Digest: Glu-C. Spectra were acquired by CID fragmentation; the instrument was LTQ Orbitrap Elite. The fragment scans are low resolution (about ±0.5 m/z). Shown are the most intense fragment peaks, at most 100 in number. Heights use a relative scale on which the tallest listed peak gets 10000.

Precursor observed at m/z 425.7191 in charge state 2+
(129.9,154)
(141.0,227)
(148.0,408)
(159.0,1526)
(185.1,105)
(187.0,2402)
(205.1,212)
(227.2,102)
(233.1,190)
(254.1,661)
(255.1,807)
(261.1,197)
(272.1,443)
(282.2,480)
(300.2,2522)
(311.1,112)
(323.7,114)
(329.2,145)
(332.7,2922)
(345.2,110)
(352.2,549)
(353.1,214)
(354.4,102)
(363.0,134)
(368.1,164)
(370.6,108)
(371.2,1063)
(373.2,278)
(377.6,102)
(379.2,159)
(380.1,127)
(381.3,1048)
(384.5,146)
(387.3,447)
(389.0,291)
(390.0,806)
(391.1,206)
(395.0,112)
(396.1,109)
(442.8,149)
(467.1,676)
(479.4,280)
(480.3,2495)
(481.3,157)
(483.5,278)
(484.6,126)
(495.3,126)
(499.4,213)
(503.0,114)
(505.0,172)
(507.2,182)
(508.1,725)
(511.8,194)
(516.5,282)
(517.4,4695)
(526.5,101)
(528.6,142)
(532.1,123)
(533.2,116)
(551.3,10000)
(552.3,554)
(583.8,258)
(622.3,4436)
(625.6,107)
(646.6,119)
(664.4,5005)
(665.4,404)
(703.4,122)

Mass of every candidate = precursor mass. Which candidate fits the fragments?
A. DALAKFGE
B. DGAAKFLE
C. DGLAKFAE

A fits best.

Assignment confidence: 0.99
Assignments: 148.0 [y1], 205.1 [y2], 352.2 [y3], 480.3 [y4], 551.3 [y5], 664.4 [y6], 332.7 [y6++], 187.0 [b2], 300.2 [b3], 371.2 [b4], 499.4 [b5], 282.2 [b3-H2O], 159.0 [a2], 272.1 [a3], 552.3 [y5 isotope], 665.4 [y6 isotope]